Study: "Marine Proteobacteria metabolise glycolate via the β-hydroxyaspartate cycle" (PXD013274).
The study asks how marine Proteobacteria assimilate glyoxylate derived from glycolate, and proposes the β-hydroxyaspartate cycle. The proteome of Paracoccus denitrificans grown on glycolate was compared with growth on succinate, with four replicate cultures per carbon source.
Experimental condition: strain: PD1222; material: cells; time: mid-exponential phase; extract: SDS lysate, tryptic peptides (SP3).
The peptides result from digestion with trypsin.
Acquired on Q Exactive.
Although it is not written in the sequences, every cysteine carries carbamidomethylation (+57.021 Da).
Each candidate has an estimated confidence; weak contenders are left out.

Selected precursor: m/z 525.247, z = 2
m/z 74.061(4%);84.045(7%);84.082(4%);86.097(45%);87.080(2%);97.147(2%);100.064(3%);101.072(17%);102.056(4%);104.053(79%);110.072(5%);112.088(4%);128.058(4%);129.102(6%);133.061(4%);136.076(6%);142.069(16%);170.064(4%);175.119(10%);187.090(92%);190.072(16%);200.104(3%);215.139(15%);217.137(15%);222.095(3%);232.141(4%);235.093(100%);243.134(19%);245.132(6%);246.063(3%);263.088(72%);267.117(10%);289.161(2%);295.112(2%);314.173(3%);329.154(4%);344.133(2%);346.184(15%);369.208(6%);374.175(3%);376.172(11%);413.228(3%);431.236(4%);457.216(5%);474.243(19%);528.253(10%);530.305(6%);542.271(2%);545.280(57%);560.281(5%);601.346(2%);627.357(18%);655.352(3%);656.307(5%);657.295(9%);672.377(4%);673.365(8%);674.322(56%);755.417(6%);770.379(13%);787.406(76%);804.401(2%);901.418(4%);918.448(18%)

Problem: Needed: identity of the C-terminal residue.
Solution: Residue: asparagine (N).

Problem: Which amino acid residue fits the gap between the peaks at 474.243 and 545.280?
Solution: The separation is 71.037, consistent with alanine (A) at residue mass 71.037.

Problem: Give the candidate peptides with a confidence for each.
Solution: MMLEAQGRN
Reliability: 99%

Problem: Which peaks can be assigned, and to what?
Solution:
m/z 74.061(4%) [none];84.045(7%) [E-H2O immonium];84.082(4%) [none];86.097(45%) [L/I immonium];87.080(2%) [none];97.147(2%) [none];100.064(3%) [none];101.072(17%) [Q immonium];102.056(4%) [E immonium];104.053(79%) [M immonium];110.072(5%) [none];112.088(4%) [R-NH3 immonium];128.058(4%) [none];129.102(6%) [none];133.061(4%) [y1];136.076(6%) [none];142.069(16%) [none];170.064(4%) [none];175.119(10%) [none];187.090(92%) [none];190.072(16%) [none];200.104(3%) [int(AQ)];215.139(15%) [int(LE-CO)];217.137(15%) [int(ML-CO)];222.095(3%) [none];232.141(4%) [none];235.093(100%) [a2];243.134(19%) [int(LE)];245.132(6%) [int(ML)];246.063(3%) [none];263.088(72%) [b2];267.117(10%) [none];289.161(2%) [y2];295.112(2%) [none];314.173(3%) [int(LEA)];329.154(4%) [y3-NH3];344.133(2%) [none];346.184(15%) [y3];369.208(6%) [none];374.175(3%) [int(MLE)];376.172(11%) [b3];413.228(3%) [int(AQGR)];431.236(4%) [none];457.216(5%) [y4-NH3];474.243(19%) [y4];528.253(10%) [y5-NH3];530.305(6%) [none];542.271(2%) [none];545.280(57%) [y5];560.281(5%) [none];601.346(2%) [none];627.357(18%) [none];655.352(3%) [none];656.307(5%) [y6-H2O];657.295(9%) [y6-NH3];672.377(4%) [none];673.365(8%) [none];674.322(56%) [y6];755.417(6%) [none];770.379(13%) [y7-NH3];787.406(76%) [y7];804.401(2%) [none];901.418(4%) [y8-NH3];918.448(18%) [y8]

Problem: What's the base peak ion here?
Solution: m/z 235.093 = a2; the first 2 residues (MM), charge 1+, minus CO.

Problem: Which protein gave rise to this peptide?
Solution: DNA-directed RNA polymerase subunit omega (rpoZ, A1B1V8), residues 110 to 118.